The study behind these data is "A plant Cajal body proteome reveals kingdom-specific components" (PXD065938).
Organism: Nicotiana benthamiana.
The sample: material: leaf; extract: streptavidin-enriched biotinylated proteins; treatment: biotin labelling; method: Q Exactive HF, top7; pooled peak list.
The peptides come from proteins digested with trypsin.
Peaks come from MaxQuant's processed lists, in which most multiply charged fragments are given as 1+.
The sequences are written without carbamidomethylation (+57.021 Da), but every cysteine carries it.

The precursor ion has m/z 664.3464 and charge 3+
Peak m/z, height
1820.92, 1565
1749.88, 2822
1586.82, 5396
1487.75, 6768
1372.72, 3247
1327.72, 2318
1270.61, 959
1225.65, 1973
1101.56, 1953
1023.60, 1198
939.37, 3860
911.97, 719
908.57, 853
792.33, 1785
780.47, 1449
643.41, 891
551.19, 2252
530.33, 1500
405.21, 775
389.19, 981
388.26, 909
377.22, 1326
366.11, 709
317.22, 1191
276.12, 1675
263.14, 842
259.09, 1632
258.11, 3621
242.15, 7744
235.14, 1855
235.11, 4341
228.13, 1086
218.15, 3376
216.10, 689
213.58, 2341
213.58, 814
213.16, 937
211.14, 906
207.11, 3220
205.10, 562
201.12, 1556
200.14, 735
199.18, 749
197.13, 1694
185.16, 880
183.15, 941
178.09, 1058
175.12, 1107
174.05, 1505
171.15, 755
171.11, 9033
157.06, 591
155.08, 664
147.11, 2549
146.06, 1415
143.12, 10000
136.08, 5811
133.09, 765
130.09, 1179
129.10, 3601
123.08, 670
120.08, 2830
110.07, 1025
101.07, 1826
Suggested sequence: GLAYVDFSDDKHLAAAVAK - almost certain, 99%
Modifications: none
Precursor error: +0.7 ppm
Intensity explained: 67%
Bonds covered: 15 of 18
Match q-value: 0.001
Identified fragments: a2 (143.12), b2 (171.11), b3 (242.15), y14 (1487.75), immonium Y (136.08), y15 (1586.82), internal AY (235.11), y1-H2O (129.10), y2 (218.15), y13 (1372.72), internal AY-CO (207.11), immonium F (120.08), y16 (1749.88), y1 (147.11), y12 (1225.65), internal YV-CO (235.14), y17 (1820.92), y2-NH3 (201.12), y6 (530.33), y8 (780.47), a4 (377.22), y10 (1023.60), y3 (317.22), y1-NH3 (130.09), immonium H (110.07), y4 (388.26), y7 (643.41), y9 (908.57), internal YV (263.14), b4 (405.21), y2-H2O (200.14)